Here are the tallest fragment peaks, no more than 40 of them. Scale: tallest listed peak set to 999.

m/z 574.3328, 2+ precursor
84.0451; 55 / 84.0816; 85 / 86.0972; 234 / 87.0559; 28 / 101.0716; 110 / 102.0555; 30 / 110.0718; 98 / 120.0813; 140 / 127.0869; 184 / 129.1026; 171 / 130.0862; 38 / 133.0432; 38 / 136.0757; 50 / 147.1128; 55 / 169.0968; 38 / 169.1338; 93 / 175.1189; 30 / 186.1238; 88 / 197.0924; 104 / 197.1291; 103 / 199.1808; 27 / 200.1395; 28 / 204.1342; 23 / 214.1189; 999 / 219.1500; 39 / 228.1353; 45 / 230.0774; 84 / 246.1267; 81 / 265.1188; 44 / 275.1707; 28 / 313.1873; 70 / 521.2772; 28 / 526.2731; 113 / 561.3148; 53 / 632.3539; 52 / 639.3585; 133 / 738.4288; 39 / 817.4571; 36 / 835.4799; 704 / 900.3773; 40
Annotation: 147.1128 y1+; 204.1342 y2+; 275.1707 y3+; 526.2731 y6+; 639.3585 y7+; 738.4288 y8+; 835.4799 y9+; 214.1189 b2+; 313.1873 b3+; 129.1026 y1-H2O+; 130.0862 y1-NH3+; 197.0924 b2-NH3+; 186.1238 a2+; 169.1338 internal VP-CO; 197.1291 internal VP; 228.1353 internal IGG; 561.3148 internal PVIGGH; 84.0816 imm. K-NH3; 86.0972 imm. L/I; 87.0559 imm. N; 110.0718 imm. H
Likeliest peptide: VNVPVIGGHAGK [confident, 99%]
Molecular formula: C51H86N16O14
Calculated monoisotopic mass: 1146.6509 Da
Mass error: +0.1 ppm
Explained intensity: 74%
Bonds covered: 8 of 11
From protein: Malate dehydrogenase, mitochondrial (Mdh2, P08249)
Position in protein: 192-203
Protein's organism: Mus musculus
Measured neutral mass: 1146.651 Da

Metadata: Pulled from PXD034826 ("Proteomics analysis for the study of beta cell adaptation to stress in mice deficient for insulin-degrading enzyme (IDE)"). Organism: Mus musculus. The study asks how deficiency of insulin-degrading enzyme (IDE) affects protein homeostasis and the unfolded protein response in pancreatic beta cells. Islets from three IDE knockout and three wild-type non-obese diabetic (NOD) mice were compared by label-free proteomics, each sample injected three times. Sample conditions: strain: NOD; material: pancreatic islets. The proteins had been digested by trypsin. The peptides were measured on timsTOF. Fragments with a clear isotope pattern were recalculated as singly charged ions.